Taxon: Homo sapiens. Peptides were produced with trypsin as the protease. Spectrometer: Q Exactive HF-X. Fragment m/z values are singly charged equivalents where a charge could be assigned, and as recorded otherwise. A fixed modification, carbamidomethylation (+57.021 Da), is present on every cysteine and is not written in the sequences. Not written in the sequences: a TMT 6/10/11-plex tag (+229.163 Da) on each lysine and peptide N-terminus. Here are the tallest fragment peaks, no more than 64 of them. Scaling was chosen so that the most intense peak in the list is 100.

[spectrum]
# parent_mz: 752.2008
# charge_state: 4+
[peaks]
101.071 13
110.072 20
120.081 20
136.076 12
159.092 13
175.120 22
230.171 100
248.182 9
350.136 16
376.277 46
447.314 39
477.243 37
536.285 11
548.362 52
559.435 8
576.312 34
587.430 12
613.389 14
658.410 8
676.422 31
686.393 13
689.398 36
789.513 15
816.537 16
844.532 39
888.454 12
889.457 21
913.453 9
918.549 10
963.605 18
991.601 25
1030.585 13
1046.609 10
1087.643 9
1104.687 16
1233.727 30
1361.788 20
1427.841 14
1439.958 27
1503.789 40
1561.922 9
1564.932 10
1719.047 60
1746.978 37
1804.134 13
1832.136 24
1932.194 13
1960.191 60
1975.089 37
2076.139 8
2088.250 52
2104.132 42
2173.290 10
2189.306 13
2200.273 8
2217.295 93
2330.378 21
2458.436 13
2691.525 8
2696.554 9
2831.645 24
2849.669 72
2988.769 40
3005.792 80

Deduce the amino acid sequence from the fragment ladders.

Precursor (4+) at m/z 752.2008: neutral mass 3004.774 Da.

Here is the y series, read from the C-terminus and starting from water plus a proton (19.018):
y1 376.277: +357.259 = K(+229.16)
y2 447.314: +71.037 = A
y3 548.362: +101.048 = T
y4 676.422: +128.060 = Q
y5 789.513: +113.091 = L/I
y6 918.549: +129.036 = E
y7 1046.609: +128.060 = Q
Going from the last y ion to the whole peptide (MH+): 1959.17 = a gap (residues unknown)

For the b series, read from the N-terminus and start from a proton (1.007):
b1 587.430: +586.423 = K(+229.16) with the terminal +229.16
b3 844.532: +257.102 = a gap that could be A + W, or C(+57.02) + P, or E + Q
b4 991.601: +147.069 = F
b5 1104.687: +113.086 = L/I
b6 1233.727: +129.040 = E
b7 1361.788: +128.061 = Q
b8 1719.047: +357.259 = K(+229.16)
b9 1832.136: +113.089 = L/I
b10 1960.191: +128.055 = Q
b11 2088.250: +128.059 = Q
b12 2217.295: +129.045 = E
b13 2330.378: +113.083 = L/I
b14 2458.436: +128.058 = Q
Subtract the last b ion from the whole peptide (MH+, less water): 529.33 = a gap (residues unknown)

From these steps alone: K<gap 257.102>FLEQKLQQELQTAK. Mass does not tell L from I, so L stands for either.

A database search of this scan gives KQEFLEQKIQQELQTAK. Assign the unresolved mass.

- QE: calculated 257.101, observed 257.102
Total: 3004.773 Da calculated, 3004.774 Da from the precursor.

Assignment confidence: very strong, 99%
Ion assignments: 376.277 -> y_1; 447.314 -> y_2; 548.362 -> y_3; 676.422 -> y_4; 789.513 -> y_5; 918.549 -> y_6; 1046.609 -> y_7; 587.430 -> b_1; 844.532 -> b_3; 991.601 -> b_4; 1104.687 -> b_5; 1233.727 -> b_6; 1361.788 -> b_7; 1719.047 -> b_8; 1832.136 -> b_9; 1960.191 -> b_10; 2088.250 -> b_11; 2217.295 -> b_12; 2330.378 -> b_13; 2458.436 -> b_14; 658.410 -> y_4-18; 2200.273 -> b_12-17; 559.435 -> a_1; 816.537 -> a_3; 963.605 -> a_4; 1804.134 -> a_9; 1932.194 -> a_10; 2189.306 -> a_12; 3005.792 -> precursor; 101.071 -> immonium Q; 120.081 -> immonium F; 230.171 -> tag ion